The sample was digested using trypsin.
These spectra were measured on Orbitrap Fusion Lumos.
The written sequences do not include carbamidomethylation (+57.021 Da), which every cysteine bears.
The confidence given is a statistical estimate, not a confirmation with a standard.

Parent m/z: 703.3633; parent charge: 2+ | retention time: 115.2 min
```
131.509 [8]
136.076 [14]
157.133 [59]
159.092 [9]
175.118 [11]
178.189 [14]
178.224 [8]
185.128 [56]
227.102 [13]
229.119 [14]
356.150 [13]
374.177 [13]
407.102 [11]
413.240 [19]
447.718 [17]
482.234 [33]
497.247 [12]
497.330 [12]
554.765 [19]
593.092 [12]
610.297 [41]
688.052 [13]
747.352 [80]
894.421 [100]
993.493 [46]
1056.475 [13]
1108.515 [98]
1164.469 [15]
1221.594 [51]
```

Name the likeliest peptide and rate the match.
ALIDVFHQYSGR (99%)

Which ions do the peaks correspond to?
mz,ion
894.421,y(7)
1108.515,y(9)
747.352,y(6)
157.133,a(2)
185.128,b(2)
1221.594,y(10)
993.493,y(8)
610.297,y(5)
482.234,y(4)
554.765,y(9)^2+
413.240,b(4)
447.718,y(7)^2+
229.119,int. ID
136.076,immonium Y
374.177,y(6)^2+
497.247,y(8)^2+
175.118,y(1)

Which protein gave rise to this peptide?
Protein S100-B (S100B, P04271), residues 10 to 21.

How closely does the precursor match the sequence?
Error -2.1 ppm vs. calculated m/z 703.3648.